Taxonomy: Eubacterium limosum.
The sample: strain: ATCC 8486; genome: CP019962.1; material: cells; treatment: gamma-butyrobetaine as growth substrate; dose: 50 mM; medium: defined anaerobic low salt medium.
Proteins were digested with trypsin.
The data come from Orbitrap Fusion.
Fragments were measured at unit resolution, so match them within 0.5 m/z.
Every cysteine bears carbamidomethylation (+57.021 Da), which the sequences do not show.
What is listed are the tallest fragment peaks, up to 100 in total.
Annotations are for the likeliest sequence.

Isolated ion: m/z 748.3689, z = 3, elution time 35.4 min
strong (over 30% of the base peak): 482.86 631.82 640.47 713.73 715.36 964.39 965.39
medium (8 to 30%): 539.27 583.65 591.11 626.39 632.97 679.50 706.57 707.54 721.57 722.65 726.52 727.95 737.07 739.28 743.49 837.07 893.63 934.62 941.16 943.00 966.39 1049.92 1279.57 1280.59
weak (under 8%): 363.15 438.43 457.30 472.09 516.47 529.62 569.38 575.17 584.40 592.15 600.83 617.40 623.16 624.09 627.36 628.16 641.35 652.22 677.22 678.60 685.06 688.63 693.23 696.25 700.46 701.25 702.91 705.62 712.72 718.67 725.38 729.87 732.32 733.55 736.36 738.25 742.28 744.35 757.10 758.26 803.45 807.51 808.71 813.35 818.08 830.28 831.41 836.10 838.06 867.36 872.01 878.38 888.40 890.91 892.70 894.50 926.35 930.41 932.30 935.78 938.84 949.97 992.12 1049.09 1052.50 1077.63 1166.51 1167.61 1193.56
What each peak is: 363.15: y(3) | 591.11: y(5) | 867.36: y(7) | 964.39: y(8) | 482.86: y(8)(2+) | 1077.63: y(9) | 539.27: y(9)(2+) | 706.57: y(12)(2+) | 732.32: b(6) | 831.41: b(7) | 888.40: b(8) | 1166.51: b(10) | 583.65: b(10)(2+) | 1279.57: b(11) | 640.47: b(11)(2+) | 941.16: b(16)(2+) | 934.62: y(16)-18(2+) | 715.36: b(6)-17 | 592.15: y(5) iso1 | 965.39: y(8) iso1 | 1280.59: b(11) iso1
Sequences that fit:
- DKNINFVGYDIPEFDITDK (99%)
Modified residues: none
Elemental formula: C102H151N23O34
Backbone bonds with an ion: 8 of 18
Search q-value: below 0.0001
Neutral mass: 2242.085 Da